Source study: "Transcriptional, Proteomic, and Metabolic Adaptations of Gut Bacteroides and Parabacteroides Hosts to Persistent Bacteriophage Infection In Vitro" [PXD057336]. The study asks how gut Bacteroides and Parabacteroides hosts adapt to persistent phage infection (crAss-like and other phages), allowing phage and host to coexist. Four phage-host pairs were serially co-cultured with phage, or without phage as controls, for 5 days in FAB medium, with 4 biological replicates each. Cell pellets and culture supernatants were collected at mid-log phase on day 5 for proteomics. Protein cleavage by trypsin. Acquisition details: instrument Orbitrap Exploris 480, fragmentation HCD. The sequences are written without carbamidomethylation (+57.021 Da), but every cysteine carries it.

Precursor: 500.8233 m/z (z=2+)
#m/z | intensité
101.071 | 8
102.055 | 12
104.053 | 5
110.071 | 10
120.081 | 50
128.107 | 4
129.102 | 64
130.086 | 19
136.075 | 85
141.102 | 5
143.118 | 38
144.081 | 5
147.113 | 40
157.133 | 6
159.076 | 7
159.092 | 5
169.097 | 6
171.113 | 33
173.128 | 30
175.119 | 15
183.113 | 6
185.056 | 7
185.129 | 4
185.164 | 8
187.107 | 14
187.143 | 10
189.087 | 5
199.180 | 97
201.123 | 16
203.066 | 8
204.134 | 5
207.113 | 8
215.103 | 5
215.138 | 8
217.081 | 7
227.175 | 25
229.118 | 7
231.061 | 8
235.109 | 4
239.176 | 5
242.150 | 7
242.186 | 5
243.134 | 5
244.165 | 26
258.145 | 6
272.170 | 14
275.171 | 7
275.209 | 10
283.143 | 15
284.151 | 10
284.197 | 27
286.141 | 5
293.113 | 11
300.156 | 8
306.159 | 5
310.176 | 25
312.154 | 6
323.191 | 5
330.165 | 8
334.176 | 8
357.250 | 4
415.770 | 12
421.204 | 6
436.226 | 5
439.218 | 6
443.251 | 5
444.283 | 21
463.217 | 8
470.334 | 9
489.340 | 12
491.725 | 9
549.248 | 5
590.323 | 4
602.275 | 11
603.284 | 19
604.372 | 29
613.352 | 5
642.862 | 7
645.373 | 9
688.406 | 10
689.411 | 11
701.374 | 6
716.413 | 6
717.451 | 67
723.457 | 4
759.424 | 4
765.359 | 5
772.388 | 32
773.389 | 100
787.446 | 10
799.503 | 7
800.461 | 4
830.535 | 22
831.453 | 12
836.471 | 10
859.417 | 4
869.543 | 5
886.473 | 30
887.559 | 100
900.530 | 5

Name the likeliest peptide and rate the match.
IGILDTLKK, probability 99%

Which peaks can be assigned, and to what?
{"887.559": "y8", "717.451": "y6", "129.102": "y1-H2O", "147.113": "y1", "143.118": "a2", "171.113": "b2", "604.372": "y5", "284.197": "b3", "830.535": "y7", "444.283": "y8 2+", "130.086": "y1-NH3", "489.340": "y4", "415.770": "y7 2+", "275.209": "y2", "330.165": "int LDT", "312.154": "int LDT-H2O", "613.352": "b6", "443.251": "int ILDT", "869.543": "y8-H2O"}

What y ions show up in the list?
y1, y2, y4, y5, y6, y7 and y8.